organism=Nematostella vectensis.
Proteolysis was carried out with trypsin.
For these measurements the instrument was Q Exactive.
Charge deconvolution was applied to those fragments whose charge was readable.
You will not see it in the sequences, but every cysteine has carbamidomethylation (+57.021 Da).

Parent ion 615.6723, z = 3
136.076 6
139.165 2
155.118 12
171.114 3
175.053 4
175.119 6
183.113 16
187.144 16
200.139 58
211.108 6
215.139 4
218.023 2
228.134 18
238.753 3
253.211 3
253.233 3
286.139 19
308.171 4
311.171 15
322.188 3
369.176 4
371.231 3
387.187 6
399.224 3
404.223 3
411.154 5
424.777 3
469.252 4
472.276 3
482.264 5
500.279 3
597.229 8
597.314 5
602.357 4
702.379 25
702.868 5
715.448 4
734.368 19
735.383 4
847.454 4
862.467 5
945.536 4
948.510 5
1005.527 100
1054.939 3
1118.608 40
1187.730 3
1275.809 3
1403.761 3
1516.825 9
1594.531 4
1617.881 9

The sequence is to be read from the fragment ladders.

A neutral mass of 1843.995 Da follows from the precursor at m/z 615.6723 with charge 3+.

Beginning at water plus a proton (19.018), read the y ions from the C-terminus:
y1 175.119: +156.101 = R
y2 322.188: +147.069 = F
y3 469.252: +147.064 = F
y4 597.314: +128.062 = Q
y5 734.368: +137.054 = H
y6 847.454: +113.086 = L/I
y7 948.510: +101.056 = T
y8 1005.527: +57.017 = G
y9 1118.608: +113.081 = L/I
y 1516.825: +398.217 = an open gap
y 1617.881: +101.056 = T
Last y ion to MH+: 227.12 = tentatively A + R, or L/I + N, or Q + V, order unknown

The steps fix {227.12}T{398.217}LGTLHQFFR, where a mass stands for residues that they leave open. L is written for L/I.

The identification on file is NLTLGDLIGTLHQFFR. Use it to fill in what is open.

227.12 = NL (calculated 227.127)
398.217 = LGDL (calculated 398.217)
Peptide mass: 1843.994 Da (calculated).

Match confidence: 99%
Peaks accounted for:
y8	1005.527
a2	200.139
y9	1118.608
y12^2	702.379
y5	734.368
internal-LGD	286.139
b2	228.134
internal-LT-CO	187.144
b3-H2O	311.171
y14	1617.881
y13	1516.825
b2-NH3	211.108
y1	175.119
internal-TLGD	387.187
y4	597.314
y7	948.510
b5-NH3	482.264
y3	469.252
y6	847.454
internal-LT	215.139
internal-LG	171.114
internal-LGDL	399.224
y12	1403.761
y2	322.188